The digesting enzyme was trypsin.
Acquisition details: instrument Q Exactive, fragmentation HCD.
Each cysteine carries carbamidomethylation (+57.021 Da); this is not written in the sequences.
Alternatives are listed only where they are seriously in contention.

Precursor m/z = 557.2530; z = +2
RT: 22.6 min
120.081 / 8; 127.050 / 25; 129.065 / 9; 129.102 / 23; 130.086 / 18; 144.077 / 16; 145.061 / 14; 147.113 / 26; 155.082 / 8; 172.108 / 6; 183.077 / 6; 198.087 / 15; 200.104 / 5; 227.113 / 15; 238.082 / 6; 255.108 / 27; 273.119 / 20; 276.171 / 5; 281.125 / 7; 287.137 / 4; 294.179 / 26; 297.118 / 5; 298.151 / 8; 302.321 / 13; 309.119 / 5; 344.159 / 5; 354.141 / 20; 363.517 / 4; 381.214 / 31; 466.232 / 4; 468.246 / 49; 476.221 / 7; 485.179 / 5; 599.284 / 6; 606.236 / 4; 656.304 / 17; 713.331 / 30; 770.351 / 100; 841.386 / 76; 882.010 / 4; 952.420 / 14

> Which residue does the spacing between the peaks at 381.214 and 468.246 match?
The distance between the peaks is 87.032, which fits the residue mass of serine (S), 87.032.

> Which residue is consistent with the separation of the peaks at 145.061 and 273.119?
The gap amounts to 128.058; the matching residue is glutamine (Q) at residue mass 128.059.

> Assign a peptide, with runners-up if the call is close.
GSQAGGGMSSFK
Assignment confidence: 99%
Also possible: nothing close

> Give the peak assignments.
- 770.351: y8+
- 841.386: y9+
- 468.246: y4+
- 381.214: y3+
- 713.331: y7+
- 255.108: b3-H2O+
- 294.179: y2+
- 147.113: y1+
- 127.050: b2-H2O+
- 129.102: y1-H2O+
- 273.119: b3+
- 130.086: y1-NH3+
- 656.304: y6+
- 145.061: b2+
- 952.420: y10-NH3+
- 129.065: internal AG
- 120.081: immonium F
- 476.221: y10-H2O++
- 172.108: internal QA-CO
- 599.284: y5+
- 276.171: y2-H2O+
- 344.159: b4+
- 200.104: internal QA
- 287.137: internal SQA